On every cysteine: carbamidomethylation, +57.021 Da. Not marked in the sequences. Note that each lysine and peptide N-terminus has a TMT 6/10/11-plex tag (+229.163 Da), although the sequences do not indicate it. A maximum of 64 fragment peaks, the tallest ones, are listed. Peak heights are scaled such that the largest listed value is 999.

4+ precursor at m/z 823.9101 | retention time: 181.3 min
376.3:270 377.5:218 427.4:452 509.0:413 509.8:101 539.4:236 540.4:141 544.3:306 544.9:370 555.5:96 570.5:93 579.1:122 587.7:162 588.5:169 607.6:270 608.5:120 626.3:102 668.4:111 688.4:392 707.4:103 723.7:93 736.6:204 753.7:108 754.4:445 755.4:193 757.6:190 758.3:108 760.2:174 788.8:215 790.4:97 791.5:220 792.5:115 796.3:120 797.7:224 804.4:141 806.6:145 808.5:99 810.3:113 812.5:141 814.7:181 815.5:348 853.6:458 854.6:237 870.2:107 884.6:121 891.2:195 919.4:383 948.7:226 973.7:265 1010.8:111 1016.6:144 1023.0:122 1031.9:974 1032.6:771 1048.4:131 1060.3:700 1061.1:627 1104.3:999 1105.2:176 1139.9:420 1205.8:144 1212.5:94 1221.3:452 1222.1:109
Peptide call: LDPAQVYASGPNAWDTAVHDASEEYK - high, 90%
PTMs: only the fixed ones
Calculated monoisotopic mass: 3291.6090 Da
Error: +0.7 ppm
Intensity explained: 35%
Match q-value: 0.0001
Labelled peaks: 376.3 = y1, 539.4 = y2, 668.4 = y3, 884.6 = y5, 1031.9 = y16++, 688.4 = y16+++, 1060.3 = y17++, 555.5 = b3, 626.3 = b4, 754.4 = b5, 853.6 = b6, 427.4 = b6++, 1016.6 = b7, 509.0 = b7++, 757.6 = b13++, 755.4 = b5 isotope, 854.6 = b6 isotope

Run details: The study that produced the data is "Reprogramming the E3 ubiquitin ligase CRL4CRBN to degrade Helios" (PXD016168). Material from Homo sapiens was analysed. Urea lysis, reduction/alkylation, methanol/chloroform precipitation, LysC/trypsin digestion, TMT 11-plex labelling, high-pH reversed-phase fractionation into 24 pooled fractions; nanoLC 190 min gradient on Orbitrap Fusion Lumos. Conditions of this sample: run type: fraction series; strain: Jurkat; material: cells; health: T-cell acute lymphoblastic leukemia cell line; time: 4 hours; tmt channels: vehicle (DMSO) x3, ALV1 1 µM, ALV2 1 µM; fraction: 14. Proteins were digested with trypsin. The fragmentation method was CID, and the measurements were made on Orbitrap Fusion Lumos. MS2 resolution: low (0.5 m/z tolerance).